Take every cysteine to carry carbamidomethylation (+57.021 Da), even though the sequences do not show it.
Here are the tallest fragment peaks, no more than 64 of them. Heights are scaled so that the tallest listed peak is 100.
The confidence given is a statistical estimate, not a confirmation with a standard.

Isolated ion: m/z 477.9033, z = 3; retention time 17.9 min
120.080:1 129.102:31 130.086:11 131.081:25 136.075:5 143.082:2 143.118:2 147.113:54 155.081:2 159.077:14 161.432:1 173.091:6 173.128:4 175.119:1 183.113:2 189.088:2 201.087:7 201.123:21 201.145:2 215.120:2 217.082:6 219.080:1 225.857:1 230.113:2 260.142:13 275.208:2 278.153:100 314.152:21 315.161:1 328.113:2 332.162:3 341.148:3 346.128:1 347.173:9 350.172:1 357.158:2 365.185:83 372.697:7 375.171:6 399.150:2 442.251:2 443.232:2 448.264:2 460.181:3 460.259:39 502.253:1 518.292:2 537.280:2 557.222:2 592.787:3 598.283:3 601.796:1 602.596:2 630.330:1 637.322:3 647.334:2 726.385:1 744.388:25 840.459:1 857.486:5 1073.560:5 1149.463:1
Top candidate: SAAESELPENEKK (confidence 99%)
Modifications: none
Precursor mass error: -0.6 ppm
Share of listed intensity explained: 36%
Bond coverage: 9 of 12
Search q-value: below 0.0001
Source protein: Protein LEG1 homolog (LOC127368597, A0A8C4DM26)
Residues: 196-208
Residues whose order the peaks leave open: S1-A2, S5-E6, N10-E11
Fragment annotation: y1-H2O (129.102), y1-NH3 (130.086), a2 (131.081), y1 (147.113), b2 (159.077), b3 (230.113), y2 (275.208), y5-H2O^2 (315.161), b4-H2O (341.148), y6^2 (372.697), y4 (518.292), y9^2 (537.280), b6-H2O (557.222), y10-H2O^2 (592.787), int. PENEK (598.283), y10^2 (601.796), y11^2 (637.322), y5 (647.334), y6-H2O (726.385), y6 (744.388), y7-NH3 (840.459), y7 (857.486), y9 (1073.560)

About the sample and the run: The sample originates from Dicentrarchus labrax. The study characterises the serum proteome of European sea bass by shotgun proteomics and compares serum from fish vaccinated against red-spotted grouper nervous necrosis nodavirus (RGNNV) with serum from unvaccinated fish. Experimental condition: material: blood serum. Protease used: trypsin. Instrument of acquisition: Orbitrap Exploris 480.